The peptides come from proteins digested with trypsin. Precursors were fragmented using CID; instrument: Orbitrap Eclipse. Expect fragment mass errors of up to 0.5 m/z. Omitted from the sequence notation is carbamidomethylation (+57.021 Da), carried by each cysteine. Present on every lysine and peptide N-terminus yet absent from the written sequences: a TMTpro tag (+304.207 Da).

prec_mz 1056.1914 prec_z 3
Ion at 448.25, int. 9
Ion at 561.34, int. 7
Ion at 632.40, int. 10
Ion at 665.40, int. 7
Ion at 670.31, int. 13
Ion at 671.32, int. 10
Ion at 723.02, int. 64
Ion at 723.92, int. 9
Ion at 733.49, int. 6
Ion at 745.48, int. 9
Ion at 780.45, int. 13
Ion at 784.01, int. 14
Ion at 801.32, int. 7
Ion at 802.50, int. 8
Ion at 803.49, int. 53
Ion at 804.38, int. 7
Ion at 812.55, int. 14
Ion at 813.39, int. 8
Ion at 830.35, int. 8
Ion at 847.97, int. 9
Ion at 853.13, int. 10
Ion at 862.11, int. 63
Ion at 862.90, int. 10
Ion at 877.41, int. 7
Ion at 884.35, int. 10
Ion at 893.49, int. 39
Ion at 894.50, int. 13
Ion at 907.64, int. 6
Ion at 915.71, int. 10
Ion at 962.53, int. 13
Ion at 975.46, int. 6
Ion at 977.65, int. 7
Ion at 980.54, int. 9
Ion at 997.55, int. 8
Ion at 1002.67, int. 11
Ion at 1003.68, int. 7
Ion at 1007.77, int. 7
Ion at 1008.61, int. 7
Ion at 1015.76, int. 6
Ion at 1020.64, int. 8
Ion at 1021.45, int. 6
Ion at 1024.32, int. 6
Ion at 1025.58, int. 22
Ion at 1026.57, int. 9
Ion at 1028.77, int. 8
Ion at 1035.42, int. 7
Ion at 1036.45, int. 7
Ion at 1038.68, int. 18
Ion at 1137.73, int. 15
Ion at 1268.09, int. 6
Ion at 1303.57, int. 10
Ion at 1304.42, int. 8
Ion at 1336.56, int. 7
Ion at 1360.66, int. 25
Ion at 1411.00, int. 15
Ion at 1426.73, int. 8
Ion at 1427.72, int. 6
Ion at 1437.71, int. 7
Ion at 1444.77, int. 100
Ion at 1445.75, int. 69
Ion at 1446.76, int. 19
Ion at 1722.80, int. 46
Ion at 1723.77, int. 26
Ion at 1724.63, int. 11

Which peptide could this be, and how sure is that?
GTMADICPGEETGVPSEESGLLALTATR
Certainty: 0.99
Other possibilities: n/a

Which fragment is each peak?
448.25 y4; 561.34 y5; 632.40 y6; 665.40 b4; 723.02 y14^2; 733.49 b11^2; 745.48 y7; 780.45 b5; 784.01 b12^2; 812.55 b13^2; 853.13 b14-H2O^2; 862.11 b14^2; 893.49 b6; 894.50 b6+i; 915.71 y9; 980.54 y19^2; 1002.67 y10; 1003.68 y10+i; 1025.58 a7; 1035.42 b7-H2O; 1036.45 b7-NH3; 1137.73 y22^2; 1268.09 b22^2; 1303.57 b23^2; 1336.56 b10; 1411.00 b25^2; 1426.73 y14-H2O; 1444.77 y14; 1445.75 y14+i; 1722.80 b14; 1723.77 b14+i

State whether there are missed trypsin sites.
The peptide contains none.

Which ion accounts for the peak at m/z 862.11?
m/z 862.11 is due to b14^2, that is, the first 14 residues (GTMADICPGEETGV), charge 2+.

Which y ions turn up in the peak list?
y4, y5, y6, y7, y9, y10, y14, y19 and y22.

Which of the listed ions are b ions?
b4, b5, b6, b10, b11, b12, b13, b14, b22, b23 and b25.